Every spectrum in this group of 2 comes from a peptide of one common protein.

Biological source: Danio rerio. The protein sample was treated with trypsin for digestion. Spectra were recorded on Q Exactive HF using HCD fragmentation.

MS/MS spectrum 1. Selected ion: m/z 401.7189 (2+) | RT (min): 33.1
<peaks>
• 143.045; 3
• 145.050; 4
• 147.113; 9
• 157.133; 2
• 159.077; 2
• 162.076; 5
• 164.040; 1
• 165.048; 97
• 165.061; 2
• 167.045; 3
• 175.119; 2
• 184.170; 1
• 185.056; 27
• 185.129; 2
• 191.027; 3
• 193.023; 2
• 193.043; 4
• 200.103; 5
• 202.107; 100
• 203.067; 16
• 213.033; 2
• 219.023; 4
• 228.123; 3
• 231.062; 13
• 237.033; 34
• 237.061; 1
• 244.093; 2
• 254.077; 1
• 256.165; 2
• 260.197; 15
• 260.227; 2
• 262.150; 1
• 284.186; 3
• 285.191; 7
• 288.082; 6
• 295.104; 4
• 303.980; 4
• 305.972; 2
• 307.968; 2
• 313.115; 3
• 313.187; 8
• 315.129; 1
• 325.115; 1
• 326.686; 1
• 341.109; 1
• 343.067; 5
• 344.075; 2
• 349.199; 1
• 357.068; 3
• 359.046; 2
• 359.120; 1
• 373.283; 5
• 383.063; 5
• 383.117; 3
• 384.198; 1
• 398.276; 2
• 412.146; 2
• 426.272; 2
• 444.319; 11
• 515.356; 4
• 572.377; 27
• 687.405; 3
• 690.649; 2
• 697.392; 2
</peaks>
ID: DDGAAILK (confident, 99%)
Fragment assignments:
<peaks>
• 143.045; 3 "n/a"
• 145.050; 4 "n/a"
• 147.113; 9 "y1"
• 157.133; 2 "n/a"
• 159.077; 2 "n/a"
• 162.076; 5 "n/a"
• 164.040; 1 "n/a"
• 165.048; 97 "n/a"
• 165.061; 2 "n/a"
• 167.045; 3 "n/a"
• 175.119; 2 "n/a"
• 184.170; 1 "n/a"
• 185.056; 27 "n/a"
• 185.129; 2 "n/a"
• 191.027; 3 "n/a"
• 193.023; 2 "n/a"
• 193.043; 4 "n/a"
• 200.103; 5 "internal GAA"
• 202.107; 100 "n/a"
• 203.067; 16 "a2"
• 213.033; 2 "n/a"
• 219.023; 4 "n/a"
• 228.123; 3 "n/a"
• 231.062; 13 "b2"
• 237.033; 34 "n/a"
• 237.061; 1 "n/a"
• 244.093; 2 "internal DGA"
• 254.077; 1 "n/a"
• 256.165; 2 "internal AAI"
• 260.197; 15 "y2"
• 260.227; 2 "n/a"
• 262.150; 1 "n/a"
• 284.186; 3 "n/a"
• 285.191; 7 "n/a"
• 288.082; 6 "b3"
• 295.104; 4 "n/a"
• 303.980; 4 "n/a"
• 305.972; 2 "n/a"
• 307.968; 2 "n/a"
• 313.115; 3 "n/a"
• 313.187; 8 "internal GAAI"
• 315.129; 1 "internal DGAA"
• 325.115; 1 "n/a"
• 326.686; 1 "n/a"
• 341.109; 1 "b4-H2O"
• 343.067; 5 "n/a"
• 344.075; 2 "n/a"
• 349.199; 1 "n/a"
• 357.068; 3 "n/a"
• 359.046; 2 "n/a"
• 359.120; 1 "b4"
• 373.283; 5 "y3"
• 383.063; 5 "n/a"
• 383.117; 3 "n/a"
• 384.198; 1 "n/a"
• 398.276; 2 "n/a"
• 412.146; 2 "b5-H2O"
• 426.272; 2 "n/a"
• 444.319; 11 "y4"
• 515.356; 4 "y5"
• 572.377; 27 "y6"
• 687.405; 3 "y7"
• 690.649; 2 "n/a"
• 697.392; 2 "n/a"
</peaks>

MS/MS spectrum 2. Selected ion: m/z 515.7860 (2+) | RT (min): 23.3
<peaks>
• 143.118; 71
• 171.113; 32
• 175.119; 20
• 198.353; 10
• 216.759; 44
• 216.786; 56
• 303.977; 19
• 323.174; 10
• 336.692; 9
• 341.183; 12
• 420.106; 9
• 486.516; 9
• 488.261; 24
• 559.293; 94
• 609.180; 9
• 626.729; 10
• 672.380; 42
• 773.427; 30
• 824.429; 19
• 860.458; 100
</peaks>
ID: AVSTIAQNAR (confident, 99%)
Fragment assignments:
<peaks>
• 143.118; 71 "a2"
• 171.113; 32 "b2"
• 175.119; 20 "y1"
• 198.353; 10 "n/a"
• 216.759; 44 "n/a"
• 216.786; 56 "n/a"
• 303.977; 19 "n/a"
• 323.174; 10 "n/a"
• 336.692; 9 "y6 2+"
• 341.183; 12 "b4-H2O"
• 420.106; 9 "n/a"
• 486.516; 9 "n/a"
• 488.261; 24 "y4"
• 559.293; 94 "y5"
• 609.180; 9 "n/a"
• 626.729; 10 "n/a"
• 672.380; 42 "y6"
• 773.427; 30 "y7"
• 824.429; 19 "n/a"
• 860.458; 100 "y8"
</peaks>

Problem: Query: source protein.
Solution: NADH-ubiquinone oxidoreductase 75 kDa subunit, mitochondrial (ndufs1, Q5RKM2).

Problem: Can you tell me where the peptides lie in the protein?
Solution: DDGAAILK (488-495), AVSTIAQNAR (496-505).

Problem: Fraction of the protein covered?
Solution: The coverage comes to 18 of 731 residues, or 2%.